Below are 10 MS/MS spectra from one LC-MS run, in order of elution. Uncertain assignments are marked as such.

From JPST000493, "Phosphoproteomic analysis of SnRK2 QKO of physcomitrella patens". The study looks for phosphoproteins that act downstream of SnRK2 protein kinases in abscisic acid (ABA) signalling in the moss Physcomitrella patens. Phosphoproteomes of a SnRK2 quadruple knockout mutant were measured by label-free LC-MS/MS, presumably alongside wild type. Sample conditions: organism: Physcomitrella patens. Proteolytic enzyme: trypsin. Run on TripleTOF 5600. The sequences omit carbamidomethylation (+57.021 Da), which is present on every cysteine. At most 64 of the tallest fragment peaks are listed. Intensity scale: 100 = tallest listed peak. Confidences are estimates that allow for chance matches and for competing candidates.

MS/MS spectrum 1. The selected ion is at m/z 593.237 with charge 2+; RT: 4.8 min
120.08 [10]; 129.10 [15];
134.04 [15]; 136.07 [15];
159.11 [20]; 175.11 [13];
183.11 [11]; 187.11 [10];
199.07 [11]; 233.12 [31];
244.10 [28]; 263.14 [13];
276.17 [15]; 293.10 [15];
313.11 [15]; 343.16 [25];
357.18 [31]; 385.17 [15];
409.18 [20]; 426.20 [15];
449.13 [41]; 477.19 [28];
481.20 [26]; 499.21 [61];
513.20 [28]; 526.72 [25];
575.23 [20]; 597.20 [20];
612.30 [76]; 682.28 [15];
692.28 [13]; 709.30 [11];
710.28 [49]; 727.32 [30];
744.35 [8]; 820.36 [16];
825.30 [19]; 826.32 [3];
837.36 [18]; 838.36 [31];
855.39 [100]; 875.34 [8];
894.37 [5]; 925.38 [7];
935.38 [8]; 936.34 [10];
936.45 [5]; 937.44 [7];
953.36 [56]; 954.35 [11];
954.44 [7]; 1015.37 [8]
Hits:
1) SVS(+79.97)ENLDQVD | leaning
2) S(+79.97)VSENLDQVD | doubtful
Assignments (top candidate):
120.08 [10] "?"; 129.10 [15] "?";
134.04 [15] "y1"; 136.07 [15] "?";
159.11 [20] "a2"; 175.11 [13] "?";
183.11 [11] "?"; 187.11 [10] "b2";
199.07 [11] "?"; 233.12 [31] "y2";
244.10 [28] "?"; 263.14 [13] "?";
276.17 [15] "?"; 293.10 [15] "?";
313.11 [15] "?"; 343.16 [25] "y3-H2O";
357.18 [31] "int. ENL"; 385.17 [15] "b4-H3PO4";
409.18 [20] "?"; 426.20 [15] "?";
449.13 [41] "?"; 477.19 [28] "?";
481.20 [26] "?"; 499.21 [61] "b5-H3PO4";
513.20 [28] "?"; 526.72 [25] "?";
575.23 [20] "?"; 597.20 [20] "b5";
612.30 [76] "b6-H3PO4"; 682.28 [15] "a6";
692.28 [13] "?"; 709.30 [11] "?";
710.28 [49] "b6"; 727.32 [30] "b7-H3PO4";
744.35 [8] "?"; 820.36 [16] "?";
825.30 [19] "b7"; 826.32 [3] "?";
837.36 [18] "?"; 838.36 [31] "?";
855.39 [100] "b8-H3PO4"; 875.34 [8] "?";
894.37 [5] "?"; 925.38 [7] "?";
935.38 [8] "?"; 936.34 [10] "b8-NH3";
936.45 [5] "?"; 937.44 [7] "?";
953.36 [56] "b8"; 954.35 [11] "?";
954.44 [7] "b9-H3PO4"; 1015.37 [8] "?"

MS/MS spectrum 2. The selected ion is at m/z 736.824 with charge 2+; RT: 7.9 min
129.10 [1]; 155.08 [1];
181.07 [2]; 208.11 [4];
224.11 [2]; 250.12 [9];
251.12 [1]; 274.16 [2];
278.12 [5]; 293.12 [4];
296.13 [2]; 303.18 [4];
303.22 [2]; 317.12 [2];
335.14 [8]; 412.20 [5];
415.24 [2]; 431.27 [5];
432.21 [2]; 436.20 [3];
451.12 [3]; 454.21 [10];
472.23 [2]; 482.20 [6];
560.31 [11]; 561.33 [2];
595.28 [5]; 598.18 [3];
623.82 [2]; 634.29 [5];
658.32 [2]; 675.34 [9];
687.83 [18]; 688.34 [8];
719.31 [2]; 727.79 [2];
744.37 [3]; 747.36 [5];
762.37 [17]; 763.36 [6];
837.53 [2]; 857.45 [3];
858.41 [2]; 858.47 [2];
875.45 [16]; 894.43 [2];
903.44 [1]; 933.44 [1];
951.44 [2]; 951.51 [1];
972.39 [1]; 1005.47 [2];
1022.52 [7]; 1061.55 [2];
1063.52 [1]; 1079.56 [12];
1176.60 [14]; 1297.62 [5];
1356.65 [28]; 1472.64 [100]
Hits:
1) (+42.01)-SS(+79.97)PGFLSDEQRK | leaning
2) (+42.01)-S(+79.97)SPGFLSDEQRK | doubtful
Assignments (top candidate):
129.10 [1] "y1-H2O"; 155.08 [1] "?";
181.07 [2] "?"; 208.11 [4] "?";
224.11 [2] "?"; 250.12 [9] "?";
251.12 [1] "?"; 274.16 [2] "?";
278.12 [5] "?"; 293.12 [4] "?";
296.13 [2] "?"; 303.18 [4] "?";
303.22 [2] "y2"; 317.12 [2] "?";
335.14 [8] "?"; 412.20 [5] "?";
415.24 [2] "?"; 431.27 [5] "y3";
432.21 [2] "?"; 436.20 [3] "?";
451.12 [3] "b4"; 454.21 [10] "?";
472.23 [2] "?"; 482.20 [6] "?";
560.31 [11] "y4"; 561.33 [2] "?";
595.28 [5] "?"; 598.18 [3] "b5";
623.82 [2] "?"; 634.29 [5] "?";
658.32 [2] "y5-NH3"; 675.34 [9] "y5";
687.83 [18] "precursor-H3PO4^2"; 688.34 [8] "?";
719.31 [2] "?"; 727.79 [2] "?";
744.37 [3] "y6-H2O"; 747.36 [5] "?";
762.37 [17] "y6"; 763.36 [6] "?";
837.53 [2] "?"; 857.45 [3] "y7-H2O";
858.41 [2] "?"; 858.47 [2] "?";
875.45 [16] "y7"; 894.43 [2] "?";
903.44 [1] "?"; 933.44 [1] "?";
951.44 [2] "?"; 951.51 [1] "?";
972.39 [1] "?"; 1005.47 [2] "?";
1022.52 [7] "y8"; 1061.55 [2] "y9-H2O";
1063.52 [1] "?"; 1079.56 [12] "y9";
1176.60 [14] "y10"; 1297.62 [5] "?";
1356.65 [28] "?"; 1472.64 [100] "precursor"

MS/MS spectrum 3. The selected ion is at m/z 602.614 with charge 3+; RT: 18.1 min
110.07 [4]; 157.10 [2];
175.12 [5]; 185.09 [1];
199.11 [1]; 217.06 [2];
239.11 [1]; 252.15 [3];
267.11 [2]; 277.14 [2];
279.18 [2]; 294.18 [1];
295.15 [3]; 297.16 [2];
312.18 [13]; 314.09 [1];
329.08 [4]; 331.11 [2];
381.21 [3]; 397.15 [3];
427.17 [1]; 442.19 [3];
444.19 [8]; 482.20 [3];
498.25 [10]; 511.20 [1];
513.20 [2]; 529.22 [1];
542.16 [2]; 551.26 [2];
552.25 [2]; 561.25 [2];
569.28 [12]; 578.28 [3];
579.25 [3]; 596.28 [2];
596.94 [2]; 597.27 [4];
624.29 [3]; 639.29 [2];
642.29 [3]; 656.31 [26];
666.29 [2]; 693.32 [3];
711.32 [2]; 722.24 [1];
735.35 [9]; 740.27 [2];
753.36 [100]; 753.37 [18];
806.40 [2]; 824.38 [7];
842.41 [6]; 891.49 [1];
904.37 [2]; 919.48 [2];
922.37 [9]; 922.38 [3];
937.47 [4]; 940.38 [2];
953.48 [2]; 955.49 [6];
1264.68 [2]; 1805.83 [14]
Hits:
1) LNS(+79.97)M(+15.99)PTLSIPSAGEHR | confident
Explained intensity: 73%
Assignments:
110.07 [4] "imm(H)"; 157.10 [2] "int. PS-CO";
175.12 [5] "y1"; 185.09 [1] "int. PS";
199.11 [1] "int. PT"; 217.06 [2] "?";
239.11 [1] "?"; 252.15 [3] "?";
267.11 [2] "?"; 277.14 [2] "?";
279.18 [2] "?"; 294.18 [1] "?";
295.15 [3] "y2-NH3"; 297.16 [2] "b3-H3PO4";
312.18 [13] "y2"; 314.09 [1] "?";
329.08 [4] "?"; 331.11 [2] "?";
381.21 [3] "?"; 397.15 [3] "?";
427.17 [1] "?"; 442.19 [3] "int. PSAGE";
444.19 [8] "b4-H3PO4"; 482.20 [3] "?";
498.25 [10] "y4"; 511.20 [1] "?";
513.20 [2] "?"; 529.22 [1] "?";
542.16 [2] "b4"; 551.26 [2] "y5-H2O";
552.25 [2] "y5-NH3"; 561.25 [2] "?";
569.28 [12] "y5"; 578.28 [3] "?";
579.25 [3] "?"; 596.28 [2] "?";
596.94 [2] "precursor-NH3^3"; 597.27 [4] "?";
624.29 [3] "?"; 639.29 [2] "y6-NH3";
642.29 [3] "b6-H3PO4"; 656.31 [26] "y6";
666.29 [2] "?"; 693.32 [3] "?";
711.32 [2] "?"; 722.24 [1] "b6-H2O";
735.35 [9] "y7-H2O"; 740.27 [2] "b6";
753.36 [100] "y7"; 753.37 [18] "?";
806.40 [2] "?"; 824.38 [7] "?";
842.41 [6] "b8-H3PO4"; 891.49 [1] "?";
904.37 [2] "?"; 919.48 [2] "?";
922.37 [9] "b8-H2O"; 922.38 [3] "?";
937.47 [4] "?"; 940.38 [2] "b8";
953.48 [2] "y9"; 955.49 [6] "b9-H3PO4";
1264.68 [2] "y12"; 1805.83 [14] "precursor"

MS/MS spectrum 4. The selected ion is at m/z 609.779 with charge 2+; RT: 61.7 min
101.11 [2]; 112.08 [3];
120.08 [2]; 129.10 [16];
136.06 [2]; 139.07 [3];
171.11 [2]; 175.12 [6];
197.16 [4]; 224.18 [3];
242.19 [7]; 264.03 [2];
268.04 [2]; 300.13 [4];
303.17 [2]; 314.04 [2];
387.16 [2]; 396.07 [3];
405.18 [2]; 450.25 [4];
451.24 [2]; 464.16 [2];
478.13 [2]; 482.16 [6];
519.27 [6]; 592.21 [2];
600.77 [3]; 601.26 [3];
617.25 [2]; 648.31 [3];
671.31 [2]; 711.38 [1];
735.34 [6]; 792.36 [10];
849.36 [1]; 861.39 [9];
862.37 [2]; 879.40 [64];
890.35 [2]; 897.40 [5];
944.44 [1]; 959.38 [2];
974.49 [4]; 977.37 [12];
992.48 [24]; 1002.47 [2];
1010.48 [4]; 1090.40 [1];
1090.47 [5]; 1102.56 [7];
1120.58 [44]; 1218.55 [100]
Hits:
1) KLSGSES(+79.97)FQR | confident
Explained intensity: 64%
Assignments:
101.11 [2] "a1"; 112.08 [3] "?";
120.08 [2] "imm(F)"; 129.10 [16] "?";
136.06 [2] "?"; 139.07 [3] "?";
171.11 [2] "?"; 175.12 [6] "y1";
197.16 [4] "?"; 224.18 [3] "b2-H2O";
242.19 [7] "b2"; 264.03 [2] "?";
268.04 [2] "?"; 300.13 [4] "?";
303.17 [2] "?"; 314.04 [2] "?";
387.16 [2] "?"; 396.07 [3] "?";
405.18 [2] "?"; 450.25 [4] "y3";
451.24 [2] "?"; 464.16 [2] "?";
478.13 [2] "?"; 482.16 [6] "?";
519.27 [6] "y4-H3PO4"; 592.21 [2] "?";
600.77 [3] "precursor-H2O^2"; 601.26 [3] "precursor-NH3^2";
617.25 [2] "y4"; 648.31 [3] "y5-H3PO4";
671.31 [2] "?"; 711.38 [1] "?";
735.34 [6] "y6-H3PO4"; 792.36 [10] "y7-H3PO4";
849.36 [1] "?"; 861.39 [9] "?";
862.37 [2] "?"; 879.40 [64] "y8-H3PO4";
890.35 [2] "y7"; 897.40 [5] "?";
944.44 [1] "?"; 959.38 [2] "y8-H2O";
974.49 [4] "?"; 977.37 [12] "y8";
992.48 [24] "y9-H3PO4"; 1002.47 [2] "?";
1010.48 [4] "?"; 1090.40 [1] "?";
1090.47 [5] "y9"; 1102.56 [7] "?";
1120.58 [44] "?"; 1218.55 [100] "precursor"

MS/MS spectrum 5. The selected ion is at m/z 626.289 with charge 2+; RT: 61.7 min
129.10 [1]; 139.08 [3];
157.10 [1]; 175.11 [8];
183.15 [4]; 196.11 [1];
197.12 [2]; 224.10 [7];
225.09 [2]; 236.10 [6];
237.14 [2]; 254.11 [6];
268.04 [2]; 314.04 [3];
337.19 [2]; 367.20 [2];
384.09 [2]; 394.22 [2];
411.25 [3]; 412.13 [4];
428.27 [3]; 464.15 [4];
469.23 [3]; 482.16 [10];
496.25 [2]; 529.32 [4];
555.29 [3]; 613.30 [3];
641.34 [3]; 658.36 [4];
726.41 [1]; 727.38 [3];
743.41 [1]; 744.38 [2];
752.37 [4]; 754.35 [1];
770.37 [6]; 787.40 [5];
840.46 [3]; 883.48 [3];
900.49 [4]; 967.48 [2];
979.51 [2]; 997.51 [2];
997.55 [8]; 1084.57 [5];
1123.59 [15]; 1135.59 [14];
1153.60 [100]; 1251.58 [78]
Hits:
1) S(+79.97)SPIEETPRR | fairly confident
Explained intensity: 37%
Assignments:
129.10 [1] "?"; 139.08 [3] "?";
157.10 [1] "?"; 175.11 [8] "?";
183.15 [4] "?"; 196.11 [1] "?";
197.12 [2] "?"; 224.10 [7] "?";
225.09 [2] "?"; 236.10 [6] "?";
237.14 [2] "?"; 254.11 [6] "b3-H3PO4";
268.04 [2] "?"; 314.04 [3] "?";
337.19 [2] "?"; 367.20 [2] "b4-H3PO4";
384.09 [2] "?"; 394.22 [2] "?";
411.25 [3] "?"; 412.13 [4] "?";
428.27 [3] "y3"; 464.15 [4] "?";
469.23 [3] "?"; 482.16 [10] "?";
496.25 [2] "b5-H3PO4"; 529.32 [4] "y4";
555.29 [3] "?"; 613.30 [3] "?";
641.34 [3] "y5-NH3"; 658.36 [4] "y5";
726.41 [1] "?"; 727.38 [3] "?";
743.41 [1] "?"; 744.38 [2] "?";
752.37 [4] "?"; 754.35 [1] "?";
770.37 [6] "y6-NH3"; 787.40 [5] "y6";
840.46 [3] "?"; 883.48 [3] "y7-NH3";
900.49 [4] "y7"; 967.48 [2] "?";
979.51 [2] "?"; 997.51 [2] "?";
997.55 [8] "y8"; 1084.57 [5] "y9";
1123.59 [15] "?"; 1135.59 [14] "?";
1153.60 [100] "?"; 1251.58 [78] "precursor"

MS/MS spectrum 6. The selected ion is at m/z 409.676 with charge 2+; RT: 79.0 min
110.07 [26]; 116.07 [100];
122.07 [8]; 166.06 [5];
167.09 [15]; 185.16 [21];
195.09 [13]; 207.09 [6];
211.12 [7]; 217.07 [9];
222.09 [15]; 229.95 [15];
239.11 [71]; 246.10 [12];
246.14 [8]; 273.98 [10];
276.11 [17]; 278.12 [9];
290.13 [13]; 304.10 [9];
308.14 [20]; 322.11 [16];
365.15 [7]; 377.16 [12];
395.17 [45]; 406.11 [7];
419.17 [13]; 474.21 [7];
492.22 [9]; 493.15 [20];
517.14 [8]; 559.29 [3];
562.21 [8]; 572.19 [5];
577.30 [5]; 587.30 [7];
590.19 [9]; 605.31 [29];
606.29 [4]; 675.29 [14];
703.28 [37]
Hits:
1) THS(+79.97)SPIP | fairly confident
Explained intensity: 60%
Assignments:
110.07 [26] "imm(H)"; 116.07 [100] "y1";
122.07 [8] "?"; 166.06 [5] "?";
167.09 [15] "?"; 185.16 [21] "?";
195.09 [13] "?"; 207.09 [6] "?";
211.12 [7] "a2"; 217.07 [9] "?";
222.09 [15] "?"; 229.95 [15] "?";
239.11 [71] "b2"; 246.10 [12] "?";
246.14 [8] "?"; 273.98 [10] "?";
276.11 [17] "?"; 278.12 [9] "?";
290.13 [13] "?"; 304.10 [9] "?";
308.14 [20] "b3-H3PO4"; 322.11 [16] "?";
365.15 [7] "?"; 377.16 [12] "?";
395.17 [45] "b4-H3PO4"; 406.11 [7] "b3";
419.17 [13] "?"; 474.21 [7] "?";
492.22 [9] "b5-H3PO4"; 493.15 [20] "b4";
517.14 [8] "?"; 559.29 [3] "?";
562.21 [8] "a5"; 572.19 [5] "b5-H2O";
577.30 [5] "?"; 587.30 [7] "?";
590.19 [9] "b5"; 605.31 [29] "b6-H3PO4";
606.29 [4] "?"; 675.29 [14] "a6";
703.28 [37] "b6"

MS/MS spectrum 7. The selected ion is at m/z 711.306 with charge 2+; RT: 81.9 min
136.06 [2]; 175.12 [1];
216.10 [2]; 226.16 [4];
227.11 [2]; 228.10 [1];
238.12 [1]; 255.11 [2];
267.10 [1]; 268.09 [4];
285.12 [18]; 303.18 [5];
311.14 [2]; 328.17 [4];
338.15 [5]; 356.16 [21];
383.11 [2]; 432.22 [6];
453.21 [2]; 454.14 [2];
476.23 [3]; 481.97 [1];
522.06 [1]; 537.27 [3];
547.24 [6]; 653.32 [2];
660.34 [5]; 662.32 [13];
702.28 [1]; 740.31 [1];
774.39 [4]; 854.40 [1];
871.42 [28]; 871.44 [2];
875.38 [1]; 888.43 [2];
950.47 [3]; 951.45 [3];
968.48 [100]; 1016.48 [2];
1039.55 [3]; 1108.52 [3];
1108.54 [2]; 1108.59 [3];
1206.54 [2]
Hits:
1) TNS(+79.97)APPNLDEQR | fairly confident
Explained intensity: 81%
Assignments:
136.06 [2] "?"; 175.12 [1] "y1";
216.10 [2] "?"; 226.16 [4] "?";
227.11 [2] "?"; 228.10 [1] "?";
238.12 [1] "?"; 255.11 [2] "?";
267.10 [1] "?"; 268.09 [4] "?";
285.12 [18] "b3-H3PO4"; 303.18 [5] "y2";
311.14 [2] "?"; 328.17 [4] "?";
338.15 [5] "?"; 356.16 [21] "b4-H3PO4";
383.11 [2] "?"; 432.22 [6] "y3";
453.21 [2] "b5-H3PO4"; 454.14 [2] "b4";
476.23 [3] "y8-NH3^2"; 481.97 [1] "?";
522.06 [1] "?"; 537.27 [3] "int. PPNLD";
547.24 [6] "y4"; 653.32 [2] "?";
660.34 [5] "y5"; 662.32 [13] "precursor-H3PO4^2";
702.28 [1] "?"; 740.31 [1] "?";
774.39 [4] "y6"; 854.40 [1] "y7-NH3";
871.42 [28] "y7"; 871.44 [2] "?";
875.38 [1] "b8"; 888.43 [2] "?";
950.47 [3] "y8-H2O"; 951.45 [3] "y8-NH3";
968.48 [100] "y8"; 1016.48 [2] "?";
1039.55 [3] "?"; 1108.52 [3] "?";
1108.54 [2] "y10-H3PO4"; 1108.59 [3] "?";
1206.54 [2] "?"

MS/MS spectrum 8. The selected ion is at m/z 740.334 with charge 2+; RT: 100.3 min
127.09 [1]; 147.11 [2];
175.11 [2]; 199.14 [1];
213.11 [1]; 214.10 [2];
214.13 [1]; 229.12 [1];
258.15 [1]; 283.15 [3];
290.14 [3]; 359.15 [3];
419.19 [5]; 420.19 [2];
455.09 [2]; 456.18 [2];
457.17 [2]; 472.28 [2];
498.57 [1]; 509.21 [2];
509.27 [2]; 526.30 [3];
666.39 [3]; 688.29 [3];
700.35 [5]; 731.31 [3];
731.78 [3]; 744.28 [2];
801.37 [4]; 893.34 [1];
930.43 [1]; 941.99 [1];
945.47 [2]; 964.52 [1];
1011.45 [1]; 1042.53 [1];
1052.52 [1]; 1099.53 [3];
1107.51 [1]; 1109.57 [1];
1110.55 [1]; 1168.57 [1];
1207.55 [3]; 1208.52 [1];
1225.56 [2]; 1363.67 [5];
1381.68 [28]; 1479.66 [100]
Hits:
1) RGS(+79.97)GIQLGPDEDR | fairly confident
Explained intensity: 61%
Assignments:
127.09 [1] "?"; 147.11 [2] "?";
175.11 [2] "y1"; 199.14 [1] "?";
213.11 [1] "?"; 214.10 [2] "?";
214.13 [1] "b2"; 229.12 [1] "?";
258.15 [1] "?"; 283.15 [3] "b3-H3PO4";
290.14 [3] "y2"; 359.15 [3] "?";
419.19 [5] "y3"; 420.19 [2] "?";
455.09 [2] "?"; 456.18 [2] "?";
457.17 [2] "?"; 472.28 [2] "?";
498.57 [1] "?"; 509.21 [2] "?";
509.27 [2] "?"; 526.30 [3] "?";
666.39 [3] "?"; 688.29 [3] "y6";
700.35 [5] "?"; 731.31 [3] "precursor-H2O^2";
731.78 [3] "?"; 744.28 [2] "?";
801.37 [4] "y7"; 893.34 [1] "?";
930.43 [1] "?"; 941.99 [1] "?";
945.47 [2] "?"; 964.52 [1] "?";
1011.45 [1] "?"; 1042.53 [1] "y9";
1052.52 [1] "?"; 1099.53 [3] "y10";
1107.51 [1] "?"; 1109.57 [1] "?";
1110.55 [1] "?"; 1168.57 [1] "y11-H3PO4";
1207.55 [3] "b12-H3PO4"; 1208.52 [1] "?";
1225.56 [2] "y12-H3PO4"; 1363.67 [5] "?";
1381.68 [28] "?"; 1479.66 [100] "precursor"

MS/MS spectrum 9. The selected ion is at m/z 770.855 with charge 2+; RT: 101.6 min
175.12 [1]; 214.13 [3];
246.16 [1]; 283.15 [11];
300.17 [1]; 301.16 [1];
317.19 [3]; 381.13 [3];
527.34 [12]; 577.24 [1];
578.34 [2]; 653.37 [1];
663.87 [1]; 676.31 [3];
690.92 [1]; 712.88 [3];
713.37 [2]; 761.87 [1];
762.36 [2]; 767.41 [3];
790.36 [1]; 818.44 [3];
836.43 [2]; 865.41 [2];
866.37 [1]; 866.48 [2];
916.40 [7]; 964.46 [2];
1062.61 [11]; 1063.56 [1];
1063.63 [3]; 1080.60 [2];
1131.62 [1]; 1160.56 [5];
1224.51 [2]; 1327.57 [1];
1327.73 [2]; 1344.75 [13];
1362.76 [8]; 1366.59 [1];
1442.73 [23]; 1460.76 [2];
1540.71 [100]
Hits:
1) RGS(+79.97)PVVNGS(+79.97)PIAAR | confident
Explained intensity: 32%
Assignments:
175.12 [1] "y1"; 214.13 [3] "b2";
246.16 [1] "y2"; 283.15 [11] "b3-H3PO4";
300.17 [1] "y3-NH3"; 301.16 [1] "?";
317.19 [3] "y3"; 381.13 [3] "b3";
527.34 [12] "y5"; 577.24 [1] "b5";
578.34 [2] "b6-H3PO4"; 653.37 [1] "y7-H3PO4";
663.87 [1] "?"; 676.31 [3] "b6";
690.92 [1] "?"; 712.88 [3] "?";
713.37 [2] "?"; 761.87 [1] "?";
762.36 [2] "precursor-NH3^2"; 767.41 [3] "y8-H3PO4";
790.36 [1] "b7"; 818.44 [3] "?";
836.43 [2] "?"; 865.41 [2] "y8";
866.37 [1] "?"; 866.48 [2] "y9-H3PO4";
916.40 [7] "b9-H3PO4"; 964.46 [2] "y9";
1062.61 [11] "y11-H3PO4"; 1063.56 [1] "?";
1063.63 [3] "?"; 1080.60 [2] "?";
1131.62 [1] "?"; 1160.56 [5] "y11";
1224.51 [2] "b11"; 1327.57 [1] "y12";
1327.73 [2] "?"; 1344.75 [13] "?";
1362.76 [8] "?"; 1366.59 [1] "b13";
1442.73 [23] "?"; 1460.76 [2] "?";
1540.71 [100] "?"

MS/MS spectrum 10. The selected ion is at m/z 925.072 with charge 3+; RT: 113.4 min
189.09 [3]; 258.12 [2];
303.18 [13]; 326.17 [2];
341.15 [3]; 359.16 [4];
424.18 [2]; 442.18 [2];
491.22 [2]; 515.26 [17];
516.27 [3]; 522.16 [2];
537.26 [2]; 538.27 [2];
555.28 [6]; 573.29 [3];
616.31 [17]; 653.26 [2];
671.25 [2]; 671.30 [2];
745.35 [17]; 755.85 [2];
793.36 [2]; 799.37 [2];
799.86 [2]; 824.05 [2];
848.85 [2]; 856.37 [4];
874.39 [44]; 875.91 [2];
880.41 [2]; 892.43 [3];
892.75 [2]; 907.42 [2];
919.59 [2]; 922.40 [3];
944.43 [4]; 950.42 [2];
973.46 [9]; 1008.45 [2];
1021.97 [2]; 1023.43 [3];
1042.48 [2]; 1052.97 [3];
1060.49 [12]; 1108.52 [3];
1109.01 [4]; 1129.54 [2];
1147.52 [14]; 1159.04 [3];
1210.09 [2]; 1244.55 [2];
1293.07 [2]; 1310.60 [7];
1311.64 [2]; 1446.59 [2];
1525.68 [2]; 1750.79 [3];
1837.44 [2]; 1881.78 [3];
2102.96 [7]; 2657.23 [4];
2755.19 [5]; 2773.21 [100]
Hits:
1) TSS(+79.97)TTLSQHPQSQYSSVEETPDGAR | leaning
2) TSST(+79.97)TLSQHPQSQYSSVEETPDGAR | doubtful
Assignments (top candidate):
189.09 [3] "b2"; 258.12 [2] "?";
303.18 [13] "y3"; 326.17 [2] "?";
341.15 [3] "int. PDGA"; 359.16 [4] "b4-H3PO4";
424.18 [2] "?"; 442.18 [2] "?";
491.22 [2] "?"; 515.26 [17] "y5";
516.27 [3] "?"; 522.16 [2] "?";
537.26 [2] "?"; 538.27 [2] "?";
555.28 [6] "?"; 573.29 [3] "b6-H3PO4";
616.31 [17] "y6"; 653.26 [2] "b6-H2O";
671.25 [2] "b6"; 671.30 [2] "?";
745.35 [17] "y7"; 755.85 [2] "?";
793.36 [2] "?"; 799.37 [2] "?";
799.86 [2] "?"; 824.05 [2] "?";
848.85 [2] "b15-NH3^2"; 856.37 [4] "y8-H2O";
874.39 [44] "y8"; 875.91 [2] "y16^2";
880.41 [2] "?"; 892.43 [3] "?";
892.75 [2] "?"; 907.42 [2] "?";
919.59 [2] "?"; 922.40 [3] "?";
944.43 [4] "y17^2"; 950.42 [2] "b17^2";
973.46 [9] "y9"; 1008.45 [2] "y18^2";
1021.97 [2] "?"; 1023.43 [3] "b9";
1042.48 [2] "y10-H2O"; 1052.97 [3] "?";
1060.49 [12] "y10"; 1108.52 [3] "y20^2";
1109.01 [4] "?"; 1129.54 [2] "b21-H3PO4^2";
1147.52 [14] "y11"; 1159.04 [3] "y21^2";
1210.09 [2] "?"; 1244.55 [2] "?";
1293.07 [2] "y23^2"; 1310.60 [7] "y12";
1311.64 [2] "?"; 1446.59 [2] "b13-NH3";
1525.68 [2] "y14"; 1750.79 [3] "y16";
1837.44 [2] "?"; 1881.78 [3] "b17-H2O";
2102.96 [7] "y19"; 2657.23 [4] "?";
2755.19 [5] "?"; 2773.21 [100] "precursor"